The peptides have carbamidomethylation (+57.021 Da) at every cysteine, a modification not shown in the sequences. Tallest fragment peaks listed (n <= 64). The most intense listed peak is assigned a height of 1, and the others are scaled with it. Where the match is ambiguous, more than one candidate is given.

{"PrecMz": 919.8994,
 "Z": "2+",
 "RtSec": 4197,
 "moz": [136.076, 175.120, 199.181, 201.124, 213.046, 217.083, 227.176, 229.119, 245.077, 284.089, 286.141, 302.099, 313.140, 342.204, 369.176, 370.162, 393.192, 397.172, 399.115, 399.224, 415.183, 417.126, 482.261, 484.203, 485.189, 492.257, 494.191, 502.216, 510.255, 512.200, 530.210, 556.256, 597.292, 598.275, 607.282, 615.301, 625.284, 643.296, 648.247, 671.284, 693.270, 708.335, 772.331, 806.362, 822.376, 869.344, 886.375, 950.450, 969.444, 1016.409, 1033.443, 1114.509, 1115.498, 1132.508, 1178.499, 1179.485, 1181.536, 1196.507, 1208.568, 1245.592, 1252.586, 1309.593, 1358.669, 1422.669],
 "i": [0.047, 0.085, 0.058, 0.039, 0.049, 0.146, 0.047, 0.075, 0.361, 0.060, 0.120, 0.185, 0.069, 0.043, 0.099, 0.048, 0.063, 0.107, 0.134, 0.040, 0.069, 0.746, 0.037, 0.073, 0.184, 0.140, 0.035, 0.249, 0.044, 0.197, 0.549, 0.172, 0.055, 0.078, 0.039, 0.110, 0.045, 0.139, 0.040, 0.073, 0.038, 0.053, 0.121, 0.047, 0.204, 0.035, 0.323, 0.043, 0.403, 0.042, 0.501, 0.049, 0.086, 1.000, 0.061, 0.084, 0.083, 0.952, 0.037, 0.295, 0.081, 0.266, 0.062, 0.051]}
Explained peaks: 175.120 [y1 +R]; 393.192 [y3 +AM[+15.9949]]; 556.256 [y4 +Y]; 671.284 [y5 +D]; 772.331 [y6 +T]; 886.375 [y7 +N]; 1033.443 [y8 +F]; 1196.507 [y9 +Y]; 1309.593 [y10 +I]; 1422.669 [y11 +L]; 245.077 [b2 +DE]; 302.099 [b3 +G]; 417.126 [b4 +D]; 530.210 [b5 +L]; 643.296 [b6 +I]; 806.362 [b7 +Y]; 492.257 [y4-CH4SO]; 607.282 [y5-CH4SO]; 708.335 [y6-CH4SO]; 822.376 [y7-CH4SO]; 869.344 [y7-NH3]; 969.444 [y8-CH4SO]; 1016.409 [y8-NH3]; 1132.508 [y9-CH4SO]; 1178.499 [y9-H2O]; 1179.485 [y9-NH3]; 1245.592 [y10-CH4SO]; 1358.669 [y11-CH4SO]; 284.089 [b3-H2O]; 399.115 [b4-H2O]; 512.200 [b5-H2O]; 625.284 [b6-H2O]; 217.083 [a2]; 502.216 [a5]; 615.301 [a6]; 199.181 [int(LI-CO)]; 201.124 [int(DL-CO)]; 227.176 [int(LI)]; 229.119 [int(DL)]; 286.141 [int(GDL)]; 342.204 [int(DLI)]; 399.224 [int(GDLI)]; 415.183 [int(EGDL)]; 494.191 [int(NTDY)]; 136.076 [Y immonium]
Best match: DEGDLIYFNTDYAM[+15.9949]R
Est. probability: 99%
Intensity explained: 87% | Organism: Danio rerio | Neutral mass: 1837.784 Da

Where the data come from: The material is from Danio rerio. Sample details: material: gastrointestinal tract. Proteins were digested with trypsin. Measured on Q Exactive HF (HCD).